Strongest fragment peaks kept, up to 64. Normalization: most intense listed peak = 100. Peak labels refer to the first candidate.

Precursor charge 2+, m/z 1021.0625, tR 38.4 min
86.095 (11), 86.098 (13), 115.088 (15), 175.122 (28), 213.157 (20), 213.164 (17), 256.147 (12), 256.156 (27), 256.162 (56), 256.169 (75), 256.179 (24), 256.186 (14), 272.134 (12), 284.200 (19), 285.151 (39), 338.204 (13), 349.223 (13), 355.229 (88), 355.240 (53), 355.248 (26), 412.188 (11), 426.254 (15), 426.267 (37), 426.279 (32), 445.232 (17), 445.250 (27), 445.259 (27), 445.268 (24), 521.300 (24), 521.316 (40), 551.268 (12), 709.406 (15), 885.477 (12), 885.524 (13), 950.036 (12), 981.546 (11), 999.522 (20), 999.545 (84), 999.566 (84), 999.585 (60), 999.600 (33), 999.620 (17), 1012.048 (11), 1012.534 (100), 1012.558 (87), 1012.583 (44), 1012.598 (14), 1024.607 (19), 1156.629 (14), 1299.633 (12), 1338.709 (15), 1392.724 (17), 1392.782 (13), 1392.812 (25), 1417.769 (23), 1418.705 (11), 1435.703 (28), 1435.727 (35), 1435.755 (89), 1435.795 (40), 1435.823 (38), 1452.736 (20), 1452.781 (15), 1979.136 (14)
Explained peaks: 175.12 y1, 445.25 y4, 885.52 y8, 521.32 y9++, 1452.78 y13, 950.04 y17++, 256.17 b2, 355.23 b3, 426.27 b4, 885.48 b8, 1156.63 b10, 272.13 y2-NH3, 1024.61 y9-NH3, 1338.71 y12-NH3, 1435.76 y13-NH3, 115.09 a1, 1012.05 precursor-H2O++, 1012.56 precursor-NH3++, 284.20 IVA internal, 412.19 PAQD internal, 86.10 imm L/I
Potential peptides:
- (+43.01)-VIVAYPAQDRVLVEGVNR 85%
- anything else 15%
Molecular formula: C90H149N27O27
Monoisotopic mass: 2040.1116 Da
Error: -0.6 ppm
Share of listed intensity explained: 34%
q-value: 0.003
Species: Streptomyces globisporus
Measured neutral mass: 2040.110 Da

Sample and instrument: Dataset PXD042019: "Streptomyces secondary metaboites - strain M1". Sample organism: Streptomyces globisporus. Sample details: strain: M1 (rhizosphere isolate); material: mycelium (intracellular proteins); time: 3 days; extract: tryptic/Lys-C peptides of TCA-precipitated protein. Digest: trypsin. MS used: TripleTOF 5600.